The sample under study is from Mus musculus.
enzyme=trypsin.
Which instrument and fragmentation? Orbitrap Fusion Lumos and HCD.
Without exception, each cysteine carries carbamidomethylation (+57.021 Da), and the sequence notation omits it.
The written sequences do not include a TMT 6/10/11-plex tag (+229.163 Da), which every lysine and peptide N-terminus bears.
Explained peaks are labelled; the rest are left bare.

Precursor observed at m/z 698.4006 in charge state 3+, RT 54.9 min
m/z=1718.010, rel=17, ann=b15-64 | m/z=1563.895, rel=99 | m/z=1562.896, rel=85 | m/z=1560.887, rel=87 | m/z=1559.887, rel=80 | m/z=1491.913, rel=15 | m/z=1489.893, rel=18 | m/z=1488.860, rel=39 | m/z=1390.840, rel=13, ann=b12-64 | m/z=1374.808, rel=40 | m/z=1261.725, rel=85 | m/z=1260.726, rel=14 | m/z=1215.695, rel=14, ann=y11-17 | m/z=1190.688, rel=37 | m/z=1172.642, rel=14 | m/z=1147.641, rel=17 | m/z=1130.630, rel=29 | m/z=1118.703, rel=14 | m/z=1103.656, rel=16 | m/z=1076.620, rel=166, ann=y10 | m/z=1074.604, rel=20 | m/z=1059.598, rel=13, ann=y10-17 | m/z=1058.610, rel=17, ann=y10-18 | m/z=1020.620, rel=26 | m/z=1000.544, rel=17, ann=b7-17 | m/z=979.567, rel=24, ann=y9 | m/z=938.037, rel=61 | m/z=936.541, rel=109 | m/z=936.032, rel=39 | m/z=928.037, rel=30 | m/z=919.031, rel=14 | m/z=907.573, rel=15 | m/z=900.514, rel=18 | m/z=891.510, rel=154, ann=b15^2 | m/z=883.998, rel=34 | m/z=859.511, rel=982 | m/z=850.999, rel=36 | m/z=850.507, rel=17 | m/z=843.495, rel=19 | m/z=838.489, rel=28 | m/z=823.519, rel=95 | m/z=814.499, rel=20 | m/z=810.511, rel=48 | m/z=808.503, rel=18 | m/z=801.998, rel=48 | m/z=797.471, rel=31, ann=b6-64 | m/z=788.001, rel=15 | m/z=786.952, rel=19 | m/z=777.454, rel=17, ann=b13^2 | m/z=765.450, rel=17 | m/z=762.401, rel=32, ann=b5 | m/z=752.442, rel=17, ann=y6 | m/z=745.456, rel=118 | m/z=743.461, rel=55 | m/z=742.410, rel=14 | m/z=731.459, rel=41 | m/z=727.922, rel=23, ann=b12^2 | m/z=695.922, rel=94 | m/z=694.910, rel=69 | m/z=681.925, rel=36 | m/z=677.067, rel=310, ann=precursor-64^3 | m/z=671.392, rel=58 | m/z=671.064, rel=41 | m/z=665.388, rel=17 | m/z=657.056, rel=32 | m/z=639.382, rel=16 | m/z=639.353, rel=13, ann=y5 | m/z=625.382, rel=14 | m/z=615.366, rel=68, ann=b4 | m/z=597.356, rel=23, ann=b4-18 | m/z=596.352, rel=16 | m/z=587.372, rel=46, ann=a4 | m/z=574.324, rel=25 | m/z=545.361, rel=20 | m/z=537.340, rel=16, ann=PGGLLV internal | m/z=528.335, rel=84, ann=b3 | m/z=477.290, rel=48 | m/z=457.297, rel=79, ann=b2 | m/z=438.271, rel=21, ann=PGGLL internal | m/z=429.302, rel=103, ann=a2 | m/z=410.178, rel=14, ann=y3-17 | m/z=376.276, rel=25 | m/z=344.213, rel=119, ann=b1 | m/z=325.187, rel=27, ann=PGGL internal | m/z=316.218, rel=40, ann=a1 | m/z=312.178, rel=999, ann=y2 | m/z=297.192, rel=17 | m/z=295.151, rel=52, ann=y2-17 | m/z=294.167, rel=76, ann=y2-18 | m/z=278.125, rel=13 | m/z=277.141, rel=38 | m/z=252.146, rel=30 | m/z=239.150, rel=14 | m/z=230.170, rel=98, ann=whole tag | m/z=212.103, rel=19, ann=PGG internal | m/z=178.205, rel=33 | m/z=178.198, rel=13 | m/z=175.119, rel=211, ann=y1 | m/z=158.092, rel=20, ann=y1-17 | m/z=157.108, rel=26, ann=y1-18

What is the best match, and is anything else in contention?
- NIASM[Oxidation]VRPGGLLVIDHR: 0.99

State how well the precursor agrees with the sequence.
The m/z calculates to 698.3999, so the error is +1.0 ppm.